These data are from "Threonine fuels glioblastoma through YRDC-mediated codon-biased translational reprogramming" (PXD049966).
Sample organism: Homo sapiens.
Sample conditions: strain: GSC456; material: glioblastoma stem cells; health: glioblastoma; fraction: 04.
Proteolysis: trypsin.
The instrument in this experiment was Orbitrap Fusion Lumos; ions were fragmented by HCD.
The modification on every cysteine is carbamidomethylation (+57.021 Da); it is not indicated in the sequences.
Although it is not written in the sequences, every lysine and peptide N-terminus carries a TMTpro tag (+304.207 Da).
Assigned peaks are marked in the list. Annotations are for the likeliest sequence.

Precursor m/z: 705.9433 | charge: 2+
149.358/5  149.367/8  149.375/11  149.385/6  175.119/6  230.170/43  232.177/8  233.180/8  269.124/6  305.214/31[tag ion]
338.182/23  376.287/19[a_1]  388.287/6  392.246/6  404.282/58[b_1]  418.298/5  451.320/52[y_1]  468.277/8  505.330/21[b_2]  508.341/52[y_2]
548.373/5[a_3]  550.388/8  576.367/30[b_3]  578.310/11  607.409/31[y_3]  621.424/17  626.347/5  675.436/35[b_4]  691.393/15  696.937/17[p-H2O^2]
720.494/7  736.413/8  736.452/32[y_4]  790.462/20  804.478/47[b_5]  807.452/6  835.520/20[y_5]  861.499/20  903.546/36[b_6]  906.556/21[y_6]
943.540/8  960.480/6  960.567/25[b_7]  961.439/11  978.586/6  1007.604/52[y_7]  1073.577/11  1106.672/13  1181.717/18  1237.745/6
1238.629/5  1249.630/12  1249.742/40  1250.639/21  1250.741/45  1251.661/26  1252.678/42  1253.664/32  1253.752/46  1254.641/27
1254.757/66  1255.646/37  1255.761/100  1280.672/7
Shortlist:
#1 VTAVEVGK (99%)
Formula: C51[13C]14H113N11[15N]4O18
Calculated mass: 1409.8739 Da
Precursor mass error: -1.3 ppm
Share of listed intensity explained: 41%
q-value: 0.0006
From protein: ATPase MORC2 (MORC2, Q9Y6X9)
Position in protein: 812-819
Species: Homo sapiens
Measured neutral mass: 1409.872 Da
Residues the ladder does not order: none